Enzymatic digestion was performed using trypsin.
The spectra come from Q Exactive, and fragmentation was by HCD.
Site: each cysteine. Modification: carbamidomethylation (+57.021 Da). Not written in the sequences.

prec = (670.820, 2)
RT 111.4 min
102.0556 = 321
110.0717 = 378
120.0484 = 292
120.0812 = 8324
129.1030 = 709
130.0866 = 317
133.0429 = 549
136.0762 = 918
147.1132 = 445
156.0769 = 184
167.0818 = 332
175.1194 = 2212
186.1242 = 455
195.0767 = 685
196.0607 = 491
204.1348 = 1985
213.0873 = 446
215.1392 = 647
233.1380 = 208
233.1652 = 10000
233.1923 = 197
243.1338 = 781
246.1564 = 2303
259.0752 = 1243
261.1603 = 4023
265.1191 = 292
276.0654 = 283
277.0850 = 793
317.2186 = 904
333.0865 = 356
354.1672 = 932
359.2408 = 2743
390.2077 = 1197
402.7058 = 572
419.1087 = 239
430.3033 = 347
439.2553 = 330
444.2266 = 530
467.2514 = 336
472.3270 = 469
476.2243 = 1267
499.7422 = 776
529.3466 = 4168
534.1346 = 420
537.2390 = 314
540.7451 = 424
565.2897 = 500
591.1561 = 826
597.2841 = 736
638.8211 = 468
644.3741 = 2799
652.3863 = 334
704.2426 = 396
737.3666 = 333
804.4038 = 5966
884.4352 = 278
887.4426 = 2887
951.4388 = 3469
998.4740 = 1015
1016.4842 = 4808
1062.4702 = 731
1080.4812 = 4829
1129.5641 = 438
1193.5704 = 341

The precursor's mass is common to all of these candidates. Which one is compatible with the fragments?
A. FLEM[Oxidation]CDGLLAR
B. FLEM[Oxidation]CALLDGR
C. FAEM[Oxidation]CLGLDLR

A, that is, FLEM[Oxidation]CDGLLAR.

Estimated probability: 99%
Peak labels:
m/z 102.0556: immonium E
m/z 120.0812: immonium F
m/z 133.0429: immonium C(cam)
m/z 175.1194: y1
m/z 215.1392: int(LE-CO)
m/z 233.1652: a2
m/z 243.1338: int(LE)
m/z 246.1564: y2
m/z 259.0752: int(EM[Oxidation]-H2O)
m/z 261.1603: b2
m/z 276.0654: int(CD)
m/z 277.0850: int(EM[Oxidation])
m/z 333.0865: int(CDG)
m/z 359.2408: y3
m/z 402.7058: y7++
m/z 444.2266: y8-CH4SO++
m/z 472.3270: y4
m/z 476.2243: y8++
m/z 529.3466: y5
m/z 537.2390: b4
m/z 540.7451: y9++
m/z 565.2897: y10-CH4SO++
m/z 597.2841: y10++
m/z 638.8211: precursor-CH4SO++
m/z 644.3741: y6
m/z 804.4038: y7
m/z 887.4426: y8-CH4SO
m/z 951.4388: y8
m/z 1016.4842: y9-CH4SO
m/z 1062.4702: y9-H2O
m/z 1080.4812: y9
m/z 1129.5641: y10-CH4SO
m/z 1193.5704: y10